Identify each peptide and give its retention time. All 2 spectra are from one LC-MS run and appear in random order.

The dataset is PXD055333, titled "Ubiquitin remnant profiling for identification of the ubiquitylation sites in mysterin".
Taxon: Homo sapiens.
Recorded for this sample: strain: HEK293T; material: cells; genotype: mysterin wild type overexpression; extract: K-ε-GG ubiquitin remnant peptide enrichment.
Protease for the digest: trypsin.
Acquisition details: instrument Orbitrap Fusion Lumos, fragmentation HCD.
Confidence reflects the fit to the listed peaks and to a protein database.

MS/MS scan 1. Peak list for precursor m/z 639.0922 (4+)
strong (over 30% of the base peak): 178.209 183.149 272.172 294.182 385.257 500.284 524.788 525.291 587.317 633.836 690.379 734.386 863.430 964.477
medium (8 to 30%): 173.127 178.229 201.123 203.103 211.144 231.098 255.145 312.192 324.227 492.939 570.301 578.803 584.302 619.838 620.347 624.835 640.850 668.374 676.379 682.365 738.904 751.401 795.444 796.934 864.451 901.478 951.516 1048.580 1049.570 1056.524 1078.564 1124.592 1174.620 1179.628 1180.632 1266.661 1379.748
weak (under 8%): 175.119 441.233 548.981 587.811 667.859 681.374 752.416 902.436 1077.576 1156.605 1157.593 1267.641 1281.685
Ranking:
- VTGNFK(+114.04)HASPILPITEFSDIPR, confident, 99%
Fragment assignments: [(690.38, "b12++"), (734.39, "y6"), (587.32, "y5"), (964.48, "y8"), (633.84, "b11++"), (294.18, "internal-PIT-H2O"), (272.17, "y2"), (183.15, "internal-PI-CO"), (863.43, "y7"), (500.28, "y4"), (385.26, "y3"), (1379.75, "b12"), (211.14, "internal-PI"), (738.90, "b13++"), (1056.52, "b9"), (231.10, "internal-TE"), (795.44, "b14++"), (578.80, "y10-H2O++"), (255.15, "y2-NH3"), (201.12, "b2"), (1266.66, "b11"), (312.19, "internal-PIT"), (901.48, "b16-H2O++"), (203.10, "internal-TE-CO"), (492.94, "b13+++"), (1174.62, "y10"), (624.84, "b11-H2O++"), (324.23, "internal-PIL"), (173.13, "a2"), (1156.61, "y10-H2O"), (681.37, "b12-H2O++"), (1157.59, "y10-NH3"), (441.23, "internal-PITE"), (587.81, "y10++"), (175.12, "y1")]
tR = 78.4 min

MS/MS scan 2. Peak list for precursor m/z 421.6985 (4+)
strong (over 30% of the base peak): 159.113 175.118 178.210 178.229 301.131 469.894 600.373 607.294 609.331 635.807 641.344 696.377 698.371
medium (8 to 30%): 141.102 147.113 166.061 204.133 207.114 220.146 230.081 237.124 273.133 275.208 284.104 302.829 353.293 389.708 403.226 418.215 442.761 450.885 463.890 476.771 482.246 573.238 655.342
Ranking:
- (+42.01)-AYHSGYGAHGSK(+114.04)HR, confident, 99%
Fragment assignments: [(698.37, "y5"), (635.81, "y11++"), (175.12, "y1"), (641.34, "y4"), (469.89, "y12+++"), (482.25, "y8++"), (418.22, "y6++"), (302.83, "y7+++")]
tR = 31.4 min